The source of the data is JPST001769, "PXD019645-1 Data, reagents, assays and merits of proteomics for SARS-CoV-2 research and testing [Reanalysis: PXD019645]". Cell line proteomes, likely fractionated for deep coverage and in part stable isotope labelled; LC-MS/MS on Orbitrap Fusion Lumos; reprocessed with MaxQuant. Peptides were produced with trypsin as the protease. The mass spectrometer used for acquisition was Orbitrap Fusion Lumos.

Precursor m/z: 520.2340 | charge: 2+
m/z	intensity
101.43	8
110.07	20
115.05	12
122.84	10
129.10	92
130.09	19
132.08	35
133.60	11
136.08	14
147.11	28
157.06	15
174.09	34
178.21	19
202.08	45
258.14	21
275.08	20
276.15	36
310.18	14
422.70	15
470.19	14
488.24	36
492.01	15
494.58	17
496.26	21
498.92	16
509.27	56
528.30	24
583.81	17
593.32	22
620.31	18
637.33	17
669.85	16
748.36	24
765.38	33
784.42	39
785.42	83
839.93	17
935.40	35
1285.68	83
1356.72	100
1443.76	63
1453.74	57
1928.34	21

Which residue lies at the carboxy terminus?
Lysine (K)

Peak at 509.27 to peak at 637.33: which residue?
It works out to 128.06, which fits glutamine (Q) (residue mass 128.06).

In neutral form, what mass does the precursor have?
Taking the proton mass 1.00728 off the m/z and then multiplying by 2 gives 1038.453 Da.

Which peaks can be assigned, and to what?
147.11 (y1 +K), 310.18 (y2 +Y), 509.27 (y5 +GAA), 637.33 (y6 +Q), 765.38 (y7 +Q), 275.08 (b2 +NC[Carbamidomethyl]), 129.10 (y1-18), 130.09 (y1-17), 620.31 (y6-17), 748.36 (y7-17), 136.08 (imm. Y)

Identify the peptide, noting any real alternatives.
NC[Carbamidomethyl]QQGAAYK (confident, 99%)

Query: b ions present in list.
b2.

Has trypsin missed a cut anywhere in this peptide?
Missed sites: 0.